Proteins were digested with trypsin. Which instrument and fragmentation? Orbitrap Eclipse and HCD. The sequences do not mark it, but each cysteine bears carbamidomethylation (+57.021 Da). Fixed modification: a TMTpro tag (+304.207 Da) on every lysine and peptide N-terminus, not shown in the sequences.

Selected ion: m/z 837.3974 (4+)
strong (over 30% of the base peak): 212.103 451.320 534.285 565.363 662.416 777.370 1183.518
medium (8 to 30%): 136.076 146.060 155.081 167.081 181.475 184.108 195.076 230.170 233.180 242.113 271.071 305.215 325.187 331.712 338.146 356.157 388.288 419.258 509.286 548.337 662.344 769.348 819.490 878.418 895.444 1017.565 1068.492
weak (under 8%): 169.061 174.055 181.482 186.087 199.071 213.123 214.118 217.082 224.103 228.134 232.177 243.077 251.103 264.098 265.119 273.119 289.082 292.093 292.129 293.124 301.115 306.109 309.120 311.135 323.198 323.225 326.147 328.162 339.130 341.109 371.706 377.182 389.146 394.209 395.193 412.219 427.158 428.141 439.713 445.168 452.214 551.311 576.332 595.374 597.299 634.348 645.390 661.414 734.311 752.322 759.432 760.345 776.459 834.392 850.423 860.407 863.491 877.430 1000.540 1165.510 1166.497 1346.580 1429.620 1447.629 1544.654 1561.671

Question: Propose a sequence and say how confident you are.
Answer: NDQDTW(kyn)DYTNPNLSGQGDPGSNPNK [probable, 90%]

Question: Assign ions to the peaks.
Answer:
y3 662.416
b4 777.370
internal NP 212.103
y1 451.320
y2 565.363
b2 534.285
b7 1183.518
y3^2 331.712
b3 662.344
b5 878.418
tag ion 305.215
b1 419.258
internal PGSN 356.157
immonium Y 136.076
y7 1017.565
internal PNL 325.187
internal PG 155.081
internal PGS 242.113
y7^2 509.286
y2-NH3 548.337
b6 1068.492
internal NP-CO 184.108
internal PGS-H2O 224.103
y4 776.459
b8 1346.580
b10 1561.671
b9-H2O 1429.620
internal GQ 186.087
b5-H2O 860.407
internal PNLS 412.219
b4-NH3 760.345
b7-NH3 1166.497
b7-H2O 1165.510
internal W(kyn)D 306.109
internal TW(kyn) 292.129
internal DT-H2O 199.071
y3-NH3 645.390
y7-NH3 1000.540
a5 850.423
internal QGD 301.115
internal SGQ 273.119
y4-NH3 759.432
b9 1447.629
y5 863.491
y3-NH3^2 323.198
b10-NH3 1544.654
internal NPN 326.147
internal PNLSGQ 597.299
a3 634.348
internal DT 217.082
internal NL 228.134
internal YT 265.119

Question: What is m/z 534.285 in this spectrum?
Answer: The peak at m/z 534.285 is assigned to b2, which represents the first 2 residues (ND), charge 1+.

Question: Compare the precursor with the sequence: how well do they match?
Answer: The calculated value is m/z 837.3981, and the resulting error is -0.8 ppm.

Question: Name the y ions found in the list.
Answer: y1, y2, y3, y4, y5 and y7.